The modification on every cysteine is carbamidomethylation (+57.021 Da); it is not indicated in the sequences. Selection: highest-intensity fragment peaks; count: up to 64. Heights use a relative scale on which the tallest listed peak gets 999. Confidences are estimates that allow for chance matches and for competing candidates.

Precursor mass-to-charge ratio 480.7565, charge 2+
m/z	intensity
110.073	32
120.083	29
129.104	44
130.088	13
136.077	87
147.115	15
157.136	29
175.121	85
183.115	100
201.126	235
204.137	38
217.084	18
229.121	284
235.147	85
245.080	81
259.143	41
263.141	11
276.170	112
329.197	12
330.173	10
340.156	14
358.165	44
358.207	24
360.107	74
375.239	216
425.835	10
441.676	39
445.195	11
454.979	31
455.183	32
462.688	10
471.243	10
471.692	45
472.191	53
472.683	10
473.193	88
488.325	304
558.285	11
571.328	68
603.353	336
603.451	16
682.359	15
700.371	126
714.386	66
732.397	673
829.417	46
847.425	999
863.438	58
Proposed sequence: IDEDIVTR
Reliability: 0.99
Modified residues: none
Chemical formula: C40H69N11O16
Share of listed intensity explained: 79%
Protein match: Torsin-1B (TOR1B, O14657)
Residues: 299-306
Residues the ladder does not order: none
Fragment assignments:
110.073	32	unassigned
120.083	29	unassigned
129.104	44	unassigned
130.088	13	unassigned
136.077	87	unassigned
147.115	15	unassigned
157.136	29	unassigned
175.121	85	y1
183.115	100	unassigned
201.126	235	a2
204.137	38	unassigned
217.084	18	int DE-CO
229.121	284	b2
235.147	85	unassigned
245.080	81	int DE
259.143	41	y2-NH3
263.141	11	unassigned
276.170	112	y2
329.197	12	unassigned
330.173	10	a3
340.156	14	b3-H2O
358.165	44	b3
358.207	24	unassigned
360.107	74	int DED
375.239	216	y3
425.835	10	unassigned
441.676	39	unassigned
445.195	11	a4
454.979	31	unassigned
455.183	32	b4-H2O
462.688	10	unassigned
471.243	10	unassigned
471.692	45	unassigned
472.191	53	unassigned
472.683	10	unassigned
473.193	88	b4
488.325	304	y4
558.285	11	unassigned
571.328	68	unassigned
603.353	336	y5
603.451	16	unassigned
682.359	15	unassigned
700.371	126	unassigned
714.386	66	y6-H2O
732.397	673	y6
829.417	46	y7-H2O
847.425	999	y7
863.438	58	unassigned

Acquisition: The specimen is from Homo sapiens. Frag. method: HCD.